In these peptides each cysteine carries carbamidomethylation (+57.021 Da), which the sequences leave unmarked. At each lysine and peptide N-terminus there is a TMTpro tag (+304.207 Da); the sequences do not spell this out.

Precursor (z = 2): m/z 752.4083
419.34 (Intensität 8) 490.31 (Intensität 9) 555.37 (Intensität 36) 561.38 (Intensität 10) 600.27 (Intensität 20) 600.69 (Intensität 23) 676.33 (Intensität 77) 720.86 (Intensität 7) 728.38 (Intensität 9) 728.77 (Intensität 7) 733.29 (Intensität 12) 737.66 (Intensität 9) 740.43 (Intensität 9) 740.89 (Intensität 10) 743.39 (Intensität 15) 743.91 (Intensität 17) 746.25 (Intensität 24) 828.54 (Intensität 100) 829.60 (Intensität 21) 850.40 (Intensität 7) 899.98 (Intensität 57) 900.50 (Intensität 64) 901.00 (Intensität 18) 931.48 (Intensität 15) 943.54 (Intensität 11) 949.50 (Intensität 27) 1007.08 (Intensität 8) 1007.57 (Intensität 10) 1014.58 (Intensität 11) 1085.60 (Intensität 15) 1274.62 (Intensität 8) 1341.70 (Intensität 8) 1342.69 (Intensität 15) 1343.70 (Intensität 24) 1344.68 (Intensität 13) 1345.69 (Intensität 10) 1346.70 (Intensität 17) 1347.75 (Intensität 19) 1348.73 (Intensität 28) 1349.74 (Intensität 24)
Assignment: NAADSSVPSVPR
Confidence: confident
PTMs: only the fixed ones
Formula: C57[13C]7H107N17[15N]2O22
Monoisotopic mass: 1502.8014 Da
Precursor mass error: +0.5 ppm
Intensity explained: 44%
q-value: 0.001
Protein match: Kunitz-type protease inhibitor 2 (SPINT2, H9EX54)
Location: 104-115
Protein's organism: Macaca mulatta
Order not fixed by the main ion series: P8-R12
Fragment ions:
b1: 419.34
b2: 490.31
y5: 555.37
b3: 561.38
b4: 676.33
parent-18^2: 743.39
y8: 828.54
y8 13C: 829.60
b6: 850.40
b7-18: 931.48
y9: 943.54
b7: 949.50
y10: 1014.58
y11: 1085.60

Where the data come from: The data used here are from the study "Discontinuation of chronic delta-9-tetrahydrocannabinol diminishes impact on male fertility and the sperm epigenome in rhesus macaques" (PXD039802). This sample is of Macaca mulatta origin. The enzyme used for digestion was trypsin. Instrument used: Orbitrap Fusion. Low-resolution MS/MS; allow 0.5 m/z on fragment masses.